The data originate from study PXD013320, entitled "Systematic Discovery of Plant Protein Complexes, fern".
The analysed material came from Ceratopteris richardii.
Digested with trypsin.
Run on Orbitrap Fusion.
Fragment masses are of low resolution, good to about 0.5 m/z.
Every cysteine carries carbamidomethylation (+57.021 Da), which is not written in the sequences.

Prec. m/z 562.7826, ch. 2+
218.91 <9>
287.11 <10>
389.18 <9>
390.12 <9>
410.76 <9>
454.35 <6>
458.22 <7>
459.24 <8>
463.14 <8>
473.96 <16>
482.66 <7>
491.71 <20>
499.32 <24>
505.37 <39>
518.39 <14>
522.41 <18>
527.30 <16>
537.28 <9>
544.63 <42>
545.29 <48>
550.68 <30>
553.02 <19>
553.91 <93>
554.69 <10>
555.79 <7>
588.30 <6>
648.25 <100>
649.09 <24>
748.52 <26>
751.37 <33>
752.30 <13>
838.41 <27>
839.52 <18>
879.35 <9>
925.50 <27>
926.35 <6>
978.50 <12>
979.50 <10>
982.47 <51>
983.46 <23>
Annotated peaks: 459.24 y4, 588.30 y5 +E, 751.37 y6 +Y, 838.41 y7 +S, 925.50 y8 +S, 463.14 y8^2, 982.47 y9 +G, 491.71 y9^2, 527.30 y10^2 +A, 287.11 b4, 537.28 b6 +SY, 879.35 b9 +ENV, 978.50 b10 +V, 454.35 y8-H2O^2, 482.66 y9-H2O^2, 518.39 y10-H2O^2, 648.25 b7-H2O, 553.91 parent-H2O^2, 649.09 b7-H2O M+1, 752.30 y6 M+1, 839.52 y7 M+1, 926.35 y8 M+1, 983.46 y9 M+1
Hits:
1) AAGSSYENVVK | very high
Formula: C48H77N13O18
Theoretical neutral mass: 1123.5510 Da
Precursor error: -0.3 ppm
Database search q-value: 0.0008
Protein's organism: Ceratopteris richardii
Neutral mass: 1123.551 Da
Residues whose order the peaks leave open: N8-V9